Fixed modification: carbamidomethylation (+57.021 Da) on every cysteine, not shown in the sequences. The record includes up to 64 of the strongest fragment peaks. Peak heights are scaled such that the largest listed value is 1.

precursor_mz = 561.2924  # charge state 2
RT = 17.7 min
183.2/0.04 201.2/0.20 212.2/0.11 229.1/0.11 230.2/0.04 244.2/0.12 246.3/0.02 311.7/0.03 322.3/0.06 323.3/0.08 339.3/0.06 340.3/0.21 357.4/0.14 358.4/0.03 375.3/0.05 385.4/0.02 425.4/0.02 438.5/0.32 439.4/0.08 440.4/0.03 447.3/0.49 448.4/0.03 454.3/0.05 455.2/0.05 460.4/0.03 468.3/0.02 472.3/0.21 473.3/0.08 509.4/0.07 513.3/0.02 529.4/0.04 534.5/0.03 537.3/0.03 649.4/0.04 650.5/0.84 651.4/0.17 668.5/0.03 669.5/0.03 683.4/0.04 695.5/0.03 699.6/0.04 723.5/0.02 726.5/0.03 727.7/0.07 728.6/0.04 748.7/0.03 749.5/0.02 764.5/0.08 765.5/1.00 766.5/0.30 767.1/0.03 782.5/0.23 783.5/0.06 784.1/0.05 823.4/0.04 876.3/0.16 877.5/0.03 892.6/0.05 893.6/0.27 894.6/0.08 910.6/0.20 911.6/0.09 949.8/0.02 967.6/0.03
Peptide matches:
#1 DLQDPNVQGK[+8.0142] | almost certain, 99%
Modifications: a heavy SILAC label on K10
Elemental formula: C40[13C]6H76N12[15N]2O18
Theoretical neutral mass: 1120.5604 Da
Precursor mass error: +8.8 ppm
Share of listed intensity explained: 79%
Protein match: Methylcytosine dioxygenase TET1 (Tet1, Q3URK3)
Taxon: Mus musculus
Ions assigned: 765.5 is y(7); 650.5 is y(6); 447.3 is y(8)^2+; 438.5 is y(8)-18^2+; 766.5 is y(7) iso1; 893.6 is y(8); 782.5 is b(7); 472.3 is b(4); 340.3 is y(3) or b(3)-17; 910.6 is b(8); 201.2 is a(2); 651.4 is y(6) iso1; 357.4 is b(3); 229.1 is b(2); 212.2 is y(2); 911.6 is b(8) iso1; 764.5 is b(7)-18; 323.3 is y(3)-17; 473.3 is b(4) iso1; 894.6 is y(8) iso1; 322.3 is y(3)-18; 783.5 is b(7) iso1; 339.3 is b(3)-18; 454.3 is b(4)-18; 892.6 is b(8)-18; 683.4 is b(6); 967.6 is b(9); 358.4 is b(3) iso1

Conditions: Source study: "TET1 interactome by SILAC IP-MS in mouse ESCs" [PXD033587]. The specimen is from Mus musculus. Sample conditions: material: embryonic stem cells; silac mix: empty vector IP (light) vs Tet1 FLAG IP (heavy). Peptides were generated by digestion with trypsin. The fragmentation method was CID, and the measurements were made on LTQ Orbitrap Velos. Low-resolution MS/MS; allow 0.5 m/z on fragment masses.